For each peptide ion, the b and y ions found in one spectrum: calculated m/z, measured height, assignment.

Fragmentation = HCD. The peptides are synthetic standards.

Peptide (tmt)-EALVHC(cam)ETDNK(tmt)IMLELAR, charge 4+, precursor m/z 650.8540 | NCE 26
175.1190(9) y1
390.2343(55) b5^2+
470.2496(36) b6^2+
534.7709(27) b7^2+
543.3340(18) b3
585.2947(9) b8^2+
585.9749(18) b11^3+
601.3668(9) y5
607.9849(9) y13^3+
623.6696(36) b12^3+
642.4024(82) b4
642.8082(36) b9^2+
653.6711(100) y14^3+
658.8997(55) y9^2+
667.3497(18) b13^3+
732.4073(9) y6
748.0677(27) y17^3+
766.9370(36) y11^2+
779.4613(9) b5
809.4323(18) b17^3+
831.4583(45) y12^2+
911.4736(100) y13^2+
980.0031(18) y14^2+

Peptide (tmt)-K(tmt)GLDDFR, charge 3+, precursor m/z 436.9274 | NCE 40
175.1190(28) y1
294.2177(2) b1^2+
322.1874(100) y2
322.7284(5) b2^2+
379.2704(4) b3^2+
436.7839(21) b4^2+
437.2143(8) y3
494.2974(30) b5^2+
552.2413(1) y4
722.3468(4) y6

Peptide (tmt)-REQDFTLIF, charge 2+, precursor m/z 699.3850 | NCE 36
166.0863(10) y1
279.1703(11) y2
379.7034(58) b4^2+
386.2713(3) b1
453.2375(15) b5^2+
503.7614(100) b6^2+
515.3139(2) b2
560.3034(96) b7^2+
616.8455(21) b8^2+
643.3725(2) b3
758.3994(28) b4
905.4678(10) b5
1006.5155(53) b6
1119.5996(53) b7
1232.6836(4) b8

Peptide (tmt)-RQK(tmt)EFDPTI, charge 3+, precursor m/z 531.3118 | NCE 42
132.1019(20) y1
193.6393(10) b1^2+
233.1496(20) y2
330.2024(15) y3
386.2713(10) b1
500.8188(25) b4^2+
574.3530(20) b5^2+
631.8665(100) b6^2+

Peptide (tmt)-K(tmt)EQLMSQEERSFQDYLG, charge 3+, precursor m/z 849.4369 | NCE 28
189.1234(50) y2
358.7390(33) b2^2+
422.7683(33) b3^2+
479.3103(33) b4^2+
544.8306(50) b5^2+
588.3466(17) b6^2+
652.3759(17) b7^2+
716.8972(50) b8^2+
781.4185(17) b9^2+
976.5192(17) b12^2+
1040.5485(33) b13^2+
1098.0620(83) b14^2+
1179.5936(100) b15^2+